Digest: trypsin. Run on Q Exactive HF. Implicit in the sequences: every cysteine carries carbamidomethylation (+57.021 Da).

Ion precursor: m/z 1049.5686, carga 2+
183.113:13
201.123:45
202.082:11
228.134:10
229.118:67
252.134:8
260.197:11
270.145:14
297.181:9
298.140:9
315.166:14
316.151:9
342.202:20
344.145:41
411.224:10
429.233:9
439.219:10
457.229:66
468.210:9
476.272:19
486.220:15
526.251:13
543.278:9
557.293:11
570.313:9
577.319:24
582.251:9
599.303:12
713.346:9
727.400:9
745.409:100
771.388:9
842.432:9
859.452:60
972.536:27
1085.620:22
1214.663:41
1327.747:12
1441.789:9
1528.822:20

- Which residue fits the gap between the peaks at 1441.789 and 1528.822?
  The separation is 87.033, consistent with serine (S) at residue mass 87.032.

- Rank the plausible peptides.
  LDLDISNIELINPATSELK - 0.99

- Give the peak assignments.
  201.123: a2 | 202.082: internal-SN | 228.134: internal-NI | 229.118: b2 | 252.134: internal-PAT-18 | 260.197: y2 | 270.145: internal-PAT | 298.140: internal-DIS-18 | 315.166: internal-ISN | 316.151: internal-DIS | 342.202: b3 | 344.145: internal-DLD | 429.233: a4 | 439.219: b4-18 | 457.229: b4 | 476.272: y4 | 486.220: internal-PATSE | 570.313: b5 | 577.319: y5 | 599.303: internal-PATSEL | 727.400: y7-18 | 745.409: y7 | 771.388: b7 | 842.432: y8-17 | 859.452: y8 | 972.536: y9 | 1085.620: y10 | 1214.663: y11 | 1327.747: y12 | 1441.789: y13 | 1528.822: y14

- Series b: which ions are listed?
  b2, b3, b4, b5 and b7.

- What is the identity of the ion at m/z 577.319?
  The peak at m/z 577.319 is assigned to y5, which represents the last 5 residues (TSELK), charge 1+.

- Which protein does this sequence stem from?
  Phosphate acetyltransferase (pta, P65862), residues 60 to 78.

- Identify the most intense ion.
  The peak at m/z 745.409 is y7: the last 7 residues (PATSELK), charge 1+.